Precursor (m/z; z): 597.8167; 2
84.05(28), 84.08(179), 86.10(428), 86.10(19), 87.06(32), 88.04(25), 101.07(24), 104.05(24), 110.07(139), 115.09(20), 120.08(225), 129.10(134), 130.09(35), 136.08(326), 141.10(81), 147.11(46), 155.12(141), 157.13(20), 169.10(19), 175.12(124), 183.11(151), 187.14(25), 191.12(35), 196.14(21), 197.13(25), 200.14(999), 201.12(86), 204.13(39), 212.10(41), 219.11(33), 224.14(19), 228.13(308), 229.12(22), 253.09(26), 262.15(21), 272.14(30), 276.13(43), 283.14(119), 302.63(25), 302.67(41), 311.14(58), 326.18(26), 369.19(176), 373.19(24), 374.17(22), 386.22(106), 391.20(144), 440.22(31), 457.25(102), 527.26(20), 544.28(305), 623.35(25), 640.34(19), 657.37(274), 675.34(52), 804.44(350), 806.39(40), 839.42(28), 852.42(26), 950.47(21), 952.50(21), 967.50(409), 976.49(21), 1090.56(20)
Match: NIYFLSAPNR [99%]
Chemical formula: C55H83N15O15
Share of listed intensity explained: 77%
Backbone bonds with an ion: 7 of 9
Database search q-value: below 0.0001
Protein: Heat shock protein 75 kDa mitochondrial (EmuJ_000866600, A0A068Y8E6)
Protein's organism: Echinococcus multilocularis
Observed mass: 1193.619 Da
Peak identities:
* 200.14 = a2
* 86.10 = imm(L/I)
* 967.50 = y8
* 804.44 = y7
* 136.08 = imm(Y)
* 228.13 = b2
* 544.28 = y5
* 657.37 = y6
* 120.08 = imm(F)
* 369.19 = y3-17
* 183.11 = LS-18 internal
* 391.20 = b3
* 175.12 = y1
* 283.14 = YF-28 internal
* 386.22 = y3
* 457.25 = y4
* 201.12 = LS internal
* 141.10 = AP-28 internal
* 311.14 = YF internal
* 212.10 = PN internal
* 87.06 = a1
* 440.22 = y4-17
* 272.14 = y2-17
* 373.19 = b3-18
* 374.17 = b3-17
* 950.47 = y8-17
* 527.26 = y5-17
* 640.34 = y6-17
* 169.10 = AP internal

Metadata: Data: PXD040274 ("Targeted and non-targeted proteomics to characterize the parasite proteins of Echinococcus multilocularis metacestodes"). The sample under study is from Echinococcus multilocularis. The sample: material: metacestode vesicle tissue; method: nanoLC C18, Q Exactive, data-dependent label-free. Proteolytic enzyme: trypsin. Fragment ions were generated by HCD.